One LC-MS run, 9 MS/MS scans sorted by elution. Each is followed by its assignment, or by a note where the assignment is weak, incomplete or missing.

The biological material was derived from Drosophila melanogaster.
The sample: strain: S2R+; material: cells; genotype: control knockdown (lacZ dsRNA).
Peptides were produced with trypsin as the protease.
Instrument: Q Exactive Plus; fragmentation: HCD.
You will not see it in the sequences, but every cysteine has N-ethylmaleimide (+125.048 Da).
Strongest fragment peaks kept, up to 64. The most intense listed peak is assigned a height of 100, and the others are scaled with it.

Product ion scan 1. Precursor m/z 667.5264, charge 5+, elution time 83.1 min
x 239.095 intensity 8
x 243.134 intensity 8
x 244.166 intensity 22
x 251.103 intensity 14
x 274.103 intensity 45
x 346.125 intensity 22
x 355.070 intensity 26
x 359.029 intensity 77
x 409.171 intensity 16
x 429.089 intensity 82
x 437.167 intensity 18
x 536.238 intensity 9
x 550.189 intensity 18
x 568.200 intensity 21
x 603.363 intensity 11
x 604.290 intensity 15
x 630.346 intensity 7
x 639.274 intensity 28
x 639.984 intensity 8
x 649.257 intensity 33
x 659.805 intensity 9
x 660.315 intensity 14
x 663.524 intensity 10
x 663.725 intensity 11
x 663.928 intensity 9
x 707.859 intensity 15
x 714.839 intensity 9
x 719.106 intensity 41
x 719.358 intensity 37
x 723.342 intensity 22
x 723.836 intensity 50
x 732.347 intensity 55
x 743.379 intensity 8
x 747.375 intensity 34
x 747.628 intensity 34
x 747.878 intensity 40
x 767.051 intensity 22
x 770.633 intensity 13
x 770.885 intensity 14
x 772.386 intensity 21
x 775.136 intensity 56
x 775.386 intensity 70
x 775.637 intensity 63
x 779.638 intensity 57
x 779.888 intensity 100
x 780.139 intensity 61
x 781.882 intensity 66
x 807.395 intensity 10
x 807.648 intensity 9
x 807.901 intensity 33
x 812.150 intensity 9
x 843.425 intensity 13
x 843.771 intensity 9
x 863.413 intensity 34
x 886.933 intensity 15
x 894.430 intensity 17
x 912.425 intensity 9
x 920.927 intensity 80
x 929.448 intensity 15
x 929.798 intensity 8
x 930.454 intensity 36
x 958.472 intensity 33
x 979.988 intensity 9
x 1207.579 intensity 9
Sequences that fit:
* SEELSEETKPDKVSSAAESDRPVTETSPTPK as its M+2 isotope (prob. 90%)
Molecular formula: C138H227N37O58
Explained intensity: 16%
Peak assignments:
y2+ 244.166
b3+ 346.125
y6+ 630.346
parent-H2O^5 663.524
parent-NH3^5 663.725
parent-NH3^5 isotope 663.928
y13++ 707.859
y22+++ 767.051
y14++ 772.386
y15++ 807.901
y16++ 843.425
y17++ 886.933
y18++ 930.454
y27+++ 958.472
y19++ 979.988

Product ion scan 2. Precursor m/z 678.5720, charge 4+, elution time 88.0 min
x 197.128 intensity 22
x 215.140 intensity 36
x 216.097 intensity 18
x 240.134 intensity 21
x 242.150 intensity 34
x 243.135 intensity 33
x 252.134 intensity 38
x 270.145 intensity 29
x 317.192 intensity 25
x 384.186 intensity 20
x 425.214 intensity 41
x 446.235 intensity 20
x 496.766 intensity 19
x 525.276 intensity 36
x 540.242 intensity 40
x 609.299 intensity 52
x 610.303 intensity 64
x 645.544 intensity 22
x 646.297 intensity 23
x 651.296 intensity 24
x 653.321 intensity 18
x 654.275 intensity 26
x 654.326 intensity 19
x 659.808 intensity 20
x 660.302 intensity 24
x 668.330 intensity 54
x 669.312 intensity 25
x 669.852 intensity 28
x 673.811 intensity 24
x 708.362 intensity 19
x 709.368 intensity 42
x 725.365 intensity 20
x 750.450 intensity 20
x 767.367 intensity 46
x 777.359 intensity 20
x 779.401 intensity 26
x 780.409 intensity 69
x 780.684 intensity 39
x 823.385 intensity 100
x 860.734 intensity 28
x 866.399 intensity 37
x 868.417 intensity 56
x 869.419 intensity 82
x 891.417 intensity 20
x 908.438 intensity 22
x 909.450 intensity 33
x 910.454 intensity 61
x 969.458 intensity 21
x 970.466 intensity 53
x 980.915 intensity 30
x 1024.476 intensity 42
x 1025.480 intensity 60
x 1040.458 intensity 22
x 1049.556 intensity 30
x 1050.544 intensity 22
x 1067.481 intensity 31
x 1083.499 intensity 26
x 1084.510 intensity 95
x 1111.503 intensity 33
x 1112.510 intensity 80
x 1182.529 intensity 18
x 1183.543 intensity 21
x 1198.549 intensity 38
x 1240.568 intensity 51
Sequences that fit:
* IEKYEEHVEYHGDESDFQSLKK as its M+1 isotope (prob. 60%)
* none of these (prob. 40%)
Peak assignments:
a2+ 215.140
b2+ 243.135
b16+++ 654.275
parent-H2O++++ 673.811
y6+ 750.450
y13++ 777.359
y19+++ 780.684
y20+++ 823.385
y21+++ 866.399
y15++ 891.417
b16++ 980.915
y17++ 1024.476

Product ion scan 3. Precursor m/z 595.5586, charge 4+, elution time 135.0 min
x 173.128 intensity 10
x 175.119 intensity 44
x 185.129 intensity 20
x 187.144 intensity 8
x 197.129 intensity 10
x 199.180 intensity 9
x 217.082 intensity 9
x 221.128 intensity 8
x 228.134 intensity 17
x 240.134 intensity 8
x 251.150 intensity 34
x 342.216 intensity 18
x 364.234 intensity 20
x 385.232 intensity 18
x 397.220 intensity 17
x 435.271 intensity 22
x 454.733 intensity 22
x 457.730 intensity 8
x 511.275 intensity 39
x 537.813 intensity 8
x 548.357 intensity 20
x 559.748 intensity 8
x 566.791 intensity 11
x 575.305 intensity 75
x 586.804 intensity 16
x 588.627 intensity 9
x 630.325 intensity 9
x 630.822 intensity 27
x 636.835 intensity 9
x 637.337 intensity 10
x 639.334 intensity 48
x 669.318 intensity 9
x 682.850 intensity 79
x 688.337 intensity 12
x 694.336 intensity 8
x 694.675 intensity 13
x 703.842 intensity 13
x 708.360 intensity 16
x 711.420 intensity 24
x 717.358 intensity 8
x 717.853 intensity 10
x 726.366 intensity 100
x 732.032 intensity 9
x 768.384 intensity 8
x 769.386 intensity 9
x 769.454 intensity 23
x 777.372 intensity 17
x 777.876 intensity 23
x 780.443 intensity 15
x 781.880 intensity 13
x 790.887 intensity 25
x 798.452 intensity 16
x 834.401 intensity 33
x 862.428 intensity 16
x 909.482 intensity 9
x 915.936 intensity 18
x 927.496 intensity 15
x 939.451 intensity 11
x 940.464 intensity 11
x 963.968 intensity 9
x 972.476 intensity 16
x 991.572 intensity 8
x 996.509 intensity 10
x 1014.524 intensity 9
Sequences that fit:
* ALIHLYSESSQQIDRESFVR as its M+1 isotope (prob. 99%)
Molecular formula: C104H164N30O34
Explained intensity: 72%
Peak assignments:
y1+ 175.119
b2+ 185.129
int(SE) 217.082
int(IH) 251.150
int(LIH) 364.234
y6++ 397.220
b4+ 435.271
y7++ 454.733
y8++ 511.275
b5+ 548.357
y9-NH3++ 566.791
y9++ 575.305
y10-H2O++ 630.325
y10-NH3++ 630.822
y5+ 637.337
y10++ 639.334
y11++ 682.850
y17+++ 694.336
y17+++ isotope 694.675
b6+ 711.420
y12-H2O++ 717.358
y12-NH3++ 717.853
y12++ 726.366
y18+++ 732.032
b7-H2O+ 780.443
y13-H2O++ 781.880
y13++ 790.887
b7+ 798.452
y14++ 834.401
b8-H2O+ 909.482
y15++ 915.936
b8+ 927.496
y16-NH3++ 963.968
y16++ 972.476
b9-H2O+ 996.509
b9+ 1014.524

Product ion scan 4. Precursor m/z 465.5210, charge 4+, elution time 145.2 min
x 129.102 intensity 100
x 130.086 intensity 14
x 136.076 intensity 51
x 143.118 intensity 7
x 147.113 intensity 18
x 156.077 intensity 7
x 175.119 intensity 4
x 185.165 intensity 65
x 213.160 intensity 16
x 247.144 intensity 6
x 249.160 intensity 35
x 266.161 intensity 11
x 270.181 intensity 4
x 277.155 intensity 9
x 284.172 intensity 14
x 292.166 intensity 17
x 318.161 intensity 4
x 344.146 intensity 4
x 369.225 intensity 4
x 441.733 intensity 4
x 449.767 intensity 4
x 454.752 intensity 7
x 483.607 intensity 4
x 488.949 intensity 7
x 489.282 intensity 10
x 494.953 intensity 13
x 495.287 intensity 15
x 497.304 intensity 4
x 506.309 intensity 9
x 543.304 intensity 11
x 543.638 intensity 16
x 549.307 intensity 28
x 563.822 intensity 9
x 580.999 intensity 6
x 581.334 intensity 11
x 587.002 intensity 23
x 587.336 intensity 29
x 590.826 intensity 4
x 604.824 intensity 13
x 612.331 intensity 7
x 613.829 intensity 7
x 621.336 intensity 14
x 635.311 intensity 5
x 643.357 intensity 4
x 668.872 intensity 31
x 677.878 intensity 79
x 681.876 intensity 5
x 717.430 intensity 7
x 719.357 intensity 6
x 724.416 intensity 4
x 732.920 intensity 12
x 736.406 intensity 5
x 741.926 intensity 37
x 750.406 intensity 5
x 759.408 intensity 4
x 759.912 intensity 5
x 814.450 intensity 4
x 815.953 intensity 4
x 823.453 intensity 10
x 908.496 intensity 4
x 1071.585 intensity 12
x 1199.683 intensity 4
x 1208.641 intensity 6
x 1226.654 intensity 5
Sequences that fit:
* VLYKLDDLVRPYVHK as its M+1 isotope (prob. 99%)
Molecular formula: C88H140N22O22
Explained intensity: 76%
Peak assignments:
y1-H2O+ 129.102
y1-NH3+ 130.086
imm Y 136.076
y1+ 147.113
a2+ 185.165
b2+ 213.160
int(LY-CO) 249.160
y2-H2O+ 266.161
int(LY) 277.155
y2+ 284.172
int(YK) 292.166
int(LDD) 344.146
y7++ 449.767
y12+++ 494.953
y12+++ isotope 495.287
y8++ 506.309
y13+++ 549.307
y9++ 563.822
y14+++ 587.002
y14+++ isotope 587.336
y10-H2O++ 612.331
y10++ 621.336
y5+ 643.357
y11-H2O++ 668.872
y11++ 677.878
y12-H2O++ 732.920
y12++ 741.926
y13-H2O++ 814.450
y13++ 823.453

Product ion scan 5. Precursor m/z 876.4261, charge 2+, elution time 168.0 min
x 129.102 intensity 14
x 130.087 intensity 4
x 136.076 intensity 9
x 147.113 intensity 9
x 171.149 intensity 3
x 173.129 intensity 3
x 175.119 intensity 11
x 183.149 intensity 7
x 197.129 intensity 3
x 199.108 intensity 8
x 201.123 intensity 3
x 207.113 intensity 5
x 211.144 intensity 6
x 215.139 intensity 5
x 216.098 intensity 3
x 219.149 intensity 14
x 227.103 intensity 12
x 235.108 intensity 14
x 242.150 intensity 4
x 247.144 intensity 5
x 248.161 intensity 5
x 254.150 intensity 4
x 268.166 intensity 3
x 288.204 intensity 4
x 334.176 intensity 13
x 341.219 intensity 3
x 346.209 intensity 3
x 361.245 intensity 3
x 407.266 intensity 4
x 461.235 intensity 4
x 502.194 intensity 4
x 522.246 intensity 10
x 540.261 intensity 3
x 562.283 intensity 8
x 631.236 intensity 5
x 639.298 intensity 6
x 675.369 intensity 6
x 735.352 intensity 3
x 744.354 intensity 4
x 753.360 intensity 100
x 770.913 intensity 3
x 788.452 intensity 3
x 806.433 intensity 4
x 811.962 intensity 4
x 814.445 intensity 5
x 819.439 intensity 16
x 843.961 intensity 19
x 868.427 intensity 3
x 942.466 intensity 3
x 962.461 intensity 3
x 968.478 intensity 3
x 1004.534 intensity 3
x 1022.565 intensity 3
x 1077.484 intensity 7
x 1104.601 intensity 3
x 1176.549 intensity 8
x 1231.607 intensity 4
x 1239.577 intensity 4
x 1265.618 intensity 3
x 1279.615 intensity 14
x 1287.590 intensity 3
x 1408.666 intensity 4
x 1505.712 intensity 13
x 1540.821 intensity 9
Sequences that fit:
* FVPEGW[+31.9898]ESLLTDQAK (prob. 90%)
Molecular formula: C79H118N18O27
Precursor error: -2.1 ppm
Explained intensity: 53%
Peak assignments:
y1-H2O+ 129.102
y1-NH3+ 130.087
y1+ 147.113
int(VP) 197.129
int(PE-CO) 199.108
y2-NH3+ 201.123
int(LT) 215.139
a2+ 219.149
int(PE) 227.103
b2+ 247.144
y3+ 346.209
y4+ 461.235
int(PEGW[+31.9898]) 502.194
y5+ 562.283
int(PEGW[+31.9898]E) 631.236
y6+ 675.369
y13-H2O++ 744.354
y13++ 753.360
y7+ 788.452
y9+ 1004.534
b9+ 1077.484
y11+ 1279.615
y12+ 1408.666
y13+ 1505.712

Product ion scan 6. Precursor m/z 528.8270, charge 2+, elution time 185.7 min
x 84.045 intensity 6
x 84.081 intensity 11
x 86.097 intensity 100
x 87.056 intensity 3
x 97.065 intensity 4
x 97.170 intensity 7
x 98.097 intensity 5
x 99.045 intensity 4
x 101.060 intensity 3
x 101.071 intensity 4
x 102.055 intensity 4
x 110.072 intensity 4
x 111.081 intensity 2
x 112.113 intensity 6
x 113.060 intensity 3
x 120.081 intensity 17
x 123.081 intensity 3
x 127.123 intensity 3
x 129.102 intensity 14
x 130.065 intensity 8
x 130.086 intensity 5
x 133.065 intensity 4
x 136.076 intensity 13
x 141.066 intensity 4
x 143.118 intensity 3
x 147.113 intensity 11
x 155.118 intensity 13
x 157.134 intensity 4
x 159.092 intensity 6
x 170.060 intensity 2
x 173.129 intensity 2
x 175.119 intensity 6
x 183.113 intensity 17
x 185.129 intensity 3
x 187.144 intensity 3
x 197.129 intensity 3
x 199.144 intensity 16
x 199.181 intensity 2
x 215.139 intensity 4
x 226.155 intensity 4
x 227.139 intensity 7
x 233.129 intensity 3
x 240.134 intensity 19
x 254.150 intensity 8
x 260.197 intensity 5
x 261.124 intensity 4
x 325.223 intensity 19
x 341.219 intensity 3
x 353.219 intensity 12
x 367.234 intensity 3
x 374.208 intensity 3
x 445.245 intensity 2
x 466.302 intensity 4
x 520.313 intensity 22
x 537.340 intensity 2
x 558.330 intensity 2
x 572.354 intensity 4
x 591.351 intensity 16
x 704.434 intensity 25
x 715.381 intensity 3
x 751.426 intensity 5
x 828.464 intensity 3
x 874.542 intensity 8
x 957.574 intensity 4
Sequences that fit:
* [+26.0157]-VGGILAPYLK (prob. 65%)
* none of these (prob. 35%)
Peak assignments:
imm K-NH3 84.081
imm L/I 86.097
a1+ 98.097
y1-H2O+ 129.102
y1-NH3+ 130.086
imm Y 136.076
y1+ 147.113
a2+ 155.118
int(LA-CO) 157.134
b2+ 183.113
int(LA) 185.129
int(PY-CO) 233.129
b3+ 240.134
y2+ 260.197
int(PY) 261.124
a4+ 325.223
int(GGIL) 341.219
b4+ 353.219
int(PYL) 374.208
int(LAPY) 445.245
b5+ 466.302
y4+ 520.313
b6+ 537.340
y5+ 591.351
y6+ 704.434
y8+ 874.542

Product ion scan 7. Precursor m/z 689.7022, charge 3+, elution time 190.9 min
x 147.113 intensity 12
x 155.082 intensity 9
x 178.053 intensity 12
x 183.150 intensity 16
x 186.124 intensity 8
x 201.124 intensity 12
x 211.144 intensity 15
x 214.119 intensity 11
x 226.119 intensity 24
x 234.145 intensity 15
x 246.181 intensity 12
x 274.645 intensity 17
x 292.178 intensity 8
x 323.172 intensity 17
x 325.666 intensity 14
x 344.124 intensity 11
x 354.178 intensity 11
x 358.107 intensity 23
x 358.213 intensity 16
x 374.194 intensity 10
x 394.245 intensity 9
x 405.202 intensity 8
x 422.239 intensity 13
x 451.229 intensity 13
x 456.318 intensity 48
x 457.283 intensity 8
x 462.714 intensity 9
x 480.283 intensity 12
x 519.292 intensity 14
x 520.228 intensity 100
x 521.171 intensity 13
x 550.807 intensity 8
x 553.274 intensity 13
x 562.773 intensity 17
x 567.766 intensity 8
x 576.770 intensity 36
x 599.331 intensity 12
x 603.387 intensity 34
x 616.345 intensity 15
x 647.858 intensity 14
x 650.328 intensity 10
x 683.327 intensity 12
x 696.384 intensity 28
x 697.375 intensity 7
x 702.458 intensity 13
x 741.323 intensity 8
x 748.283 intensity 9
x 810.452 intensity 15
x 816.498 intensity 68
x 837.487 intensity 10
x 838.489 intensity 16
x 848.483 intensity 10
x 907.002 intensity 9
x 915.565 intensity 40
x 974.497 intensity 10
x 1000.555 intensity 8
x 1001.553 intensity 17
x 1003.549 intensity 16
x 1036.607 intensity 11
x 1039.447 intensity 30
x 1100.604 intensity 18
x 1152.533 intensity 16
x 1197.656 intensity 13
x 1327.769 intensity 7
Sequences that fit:
* [+26.0157]-HKPTFGDDDIVNVFPIVK (prob. 85%)
* none of these (prob. 15%)
Precursor error: +0.5 ppm
Explained intensity: 49%
Peak assignments:
y1+ 147.113
int(PI-CO) 183.150
int(VN-CO) 186.124
int(PI) 211.144
int(VN) 214.119
y2+ 246.181
b2+ 292.178
int(FPI) 358.213
b7++ 405.202
y4+ 456.318
int(VFPI) 457.283
b8++ 462.714
b9++ 520.228
b10-H2O++ 567.766
b10++ 576.770
y5+ 603.387
b12++ 683.327
y6+ 702.458
y7+ 816.498
y8+ 915.565
b9+ 1039.447
b10+ 1152.533

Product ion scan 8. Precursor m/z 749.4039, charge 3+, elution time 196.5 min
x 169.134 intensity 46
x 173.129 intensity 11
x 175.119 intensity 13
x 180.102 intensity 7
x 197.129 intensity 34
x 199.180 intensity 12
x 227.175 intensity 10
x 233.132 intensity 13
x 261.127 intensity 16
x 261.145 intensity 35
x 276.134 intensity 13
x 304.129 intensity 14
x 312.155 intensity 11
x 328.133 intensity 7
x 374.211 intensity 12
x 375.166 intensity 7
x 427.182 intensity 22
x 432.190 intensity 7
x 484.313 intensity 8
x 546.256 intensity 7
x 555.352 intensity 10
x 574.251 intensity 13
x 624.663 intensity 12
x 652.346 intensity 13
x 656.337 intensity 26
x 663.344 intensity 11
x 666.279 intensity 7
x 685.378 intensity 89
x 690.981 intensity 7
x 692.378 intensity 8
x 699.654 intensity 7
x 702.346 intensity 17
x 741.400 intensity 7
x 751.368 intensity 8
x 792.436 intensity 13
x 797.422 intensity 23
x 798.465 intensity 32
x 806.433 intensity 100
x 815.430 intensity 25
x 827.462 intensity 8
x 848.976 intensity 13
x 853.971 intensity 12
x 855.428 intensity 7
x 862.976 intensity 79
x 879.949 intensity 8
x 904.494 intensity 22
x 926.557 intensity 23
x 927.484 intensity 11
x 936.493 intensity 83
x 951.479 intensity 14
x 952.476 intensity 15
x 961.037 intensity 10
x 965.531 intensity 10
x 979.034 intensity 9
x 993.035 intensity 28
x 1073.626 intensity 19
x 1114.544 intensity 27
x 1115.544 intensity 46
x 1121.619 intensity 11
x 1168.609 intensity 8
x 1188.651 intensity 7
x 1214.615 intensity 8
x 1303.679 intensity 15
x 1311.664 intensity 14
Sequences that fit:
* KLEIANGTKLEGEDLIM[+15.9949]IIE as its M+1 isotope (prob. 90%)
Molecular formula: C98H169N23O34S
Explained intensity: 36%
Peak assignments:
y2+ 261.145
int(LIM[+15.9949]) 374.211
b4+ 484.313
b5+ 555.352
b13++ 692.378
b15-H2O++ 797.422
y7-CH4SO+ 798.465
b15++ 806.433
b8+ 827.462
b16-H2O++ 853.971
b16++ 862.976
b17-H2O++ 927.484
b17++ 936.493
b18++ 993.035

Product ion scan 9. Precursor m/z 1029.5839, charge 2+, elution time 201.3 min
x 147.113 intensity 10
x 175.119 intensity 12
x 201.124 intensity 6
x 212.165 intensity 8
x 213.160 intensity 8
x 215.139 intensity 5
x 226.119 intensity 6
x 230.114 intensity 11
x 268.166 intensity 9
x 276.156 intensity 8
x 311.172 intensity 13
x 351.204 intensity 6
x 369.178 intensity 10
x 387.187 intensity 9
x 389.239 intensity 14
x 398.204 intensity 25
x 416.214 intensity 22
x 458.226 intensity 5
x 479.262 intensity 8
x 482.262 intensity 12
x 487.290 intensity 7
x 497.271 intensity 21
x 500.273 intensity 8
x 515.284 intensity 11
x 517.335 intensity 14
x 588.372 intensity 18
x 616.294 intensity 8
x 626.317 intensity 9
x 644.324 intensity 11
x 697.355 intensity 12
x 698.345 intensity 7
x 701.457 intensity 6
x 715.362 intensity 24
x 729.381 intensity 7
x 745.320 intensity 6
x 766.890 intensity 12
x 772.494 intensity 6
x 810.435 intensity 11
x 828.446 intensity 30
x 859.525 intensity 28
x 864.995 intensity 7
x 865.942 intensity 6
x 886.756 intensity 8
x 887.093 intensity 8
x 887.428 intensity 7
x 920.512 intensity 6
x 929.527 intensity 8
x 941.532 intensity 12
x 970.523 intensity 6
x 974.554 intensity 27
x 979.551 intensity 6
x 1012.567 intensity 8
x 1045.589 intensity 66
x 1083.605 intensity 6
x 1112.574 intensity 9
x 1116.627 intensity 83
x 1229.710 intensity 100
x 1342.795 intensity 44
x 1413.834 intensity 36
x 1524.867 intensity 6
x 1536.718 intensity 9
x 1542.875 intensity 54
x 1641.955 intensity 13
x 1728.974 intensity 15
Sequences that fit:
* VTQSVEAILAADSAIAKLEK as its M+1 isotope (prob. 99%)
Molecular formula: C90H157N23O31
Explained intensity: 81%
Peak assignments:
y1+ 147.113
b2+ 201.124
int(TQ) 230.114
y2+ 276.156
b3-H2O+ 311.172
int(SVEA) 387.187
y3+ 389.239
b4-H2O+ 398.204
b4+ 416.214
a5+ 487.290
b5-H2O+ 497.271
b5+ 515.284
y4+ 517.335
y5+ 588.372
b6-H2O+ 626.317
b6+ 644.324
b7-H2O+ 697.355
y6+ 701.457
b7+ 715.362
y7+ 772.494
b8-H2O+ 810.435
b8+ 828.446
y8+ 859.525
y17++ 864.995
y18-NH3++ 920.512
b9+ 941.532
y9+ 974.554
y19++ 979.551
b10+ 1012.567
y10+ 1045.589
b11+ 1083.605
y11+ 1116.627
y12+ 1229.710
y13+ 1342.795
y14+ 1413.834
y15-H2O+ 1524.867
y15+ 1542.875
y16+ 1641.955
y17+ 1728.974